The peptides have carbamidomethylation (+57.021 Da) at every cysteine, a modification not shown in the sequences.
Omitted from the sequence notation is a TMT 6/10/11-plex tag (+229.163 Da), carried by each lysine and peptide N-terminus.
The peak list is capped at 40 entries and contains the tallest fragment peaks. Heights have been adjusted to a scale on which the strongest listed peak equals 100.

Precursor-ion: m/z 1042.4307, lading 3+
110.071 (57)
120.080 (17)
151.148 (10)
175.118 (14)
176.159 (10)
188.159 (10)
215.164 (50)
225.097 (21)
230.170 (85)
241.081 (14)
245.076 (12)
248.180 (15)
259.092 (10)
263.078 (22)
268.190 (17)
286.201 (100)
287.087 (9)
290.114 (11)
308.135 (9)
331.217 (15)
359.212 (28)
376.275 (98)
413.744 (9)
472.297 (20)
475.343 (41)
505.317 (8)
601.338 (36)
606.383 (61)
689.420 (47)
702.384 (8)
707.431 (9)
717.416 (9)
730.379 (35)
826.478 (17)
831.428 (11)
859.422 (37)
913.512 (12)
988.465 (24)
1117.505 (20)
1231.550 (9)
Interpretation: ELEEEEENS[Phospho]DEDELDSHT[Phospho]MVK
P(correct): 85%
Other possibilities: ELEEEEENSDEDELDS[Phospho]HT[Phospho]MVK (10%); ELEEEEENS[Phospho]DEDELDS[Phospho]HTMVK (5%)
Positional isomers that this scan does not fully resolve.
Elemental formula: C116[13C]8H197N27[15N]2O58P2S; Precursor mass error: -1.9 ppm; Matched intensity: 69%; Cleavages seen: 11 of 20; Taxon: Homo sapiens; Residues the ladder does not order: S9-T18
Fragment assignments, taking the likeliest candidate: imm(H) (110.071), int. SH (225.097), tag ion (230.170), int. EE-H2O (241.081), int. DE (245.076), int. EE (259.092), a1 (331.217), b1 (359.212), y1 (376.275), y5-H3PO4^2+ (413.744), b2 (472.297), y2 (475.343), b3 (601.338), y3 (606.383), y4-H3PO4 (689.420), a4 (702.384), b4 (730.379), y5-H3PO4 (826.478), a5 (831.428), b5 (859.422), y6-H3PO4 (913.512), b6 (988.465), b7 (1117.505), b8 (1231.550)

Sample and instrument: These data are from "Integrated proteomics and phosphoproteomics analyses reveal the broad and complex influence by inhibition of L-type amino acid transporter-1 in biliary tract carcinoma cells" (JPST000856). Source species: Homo sapiens. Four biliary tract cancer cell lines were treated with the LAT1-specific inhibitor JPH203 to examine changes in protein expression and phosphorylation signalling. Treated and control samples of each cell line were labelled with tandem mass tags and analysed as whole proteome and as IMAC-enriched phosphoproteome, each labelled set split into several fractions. The sample: strain: KKU-100; material: biliary tract cancer cells; extract: IMAC phosphopeptide enrichment. The protease used was trypsin. The data come from Q Exactive.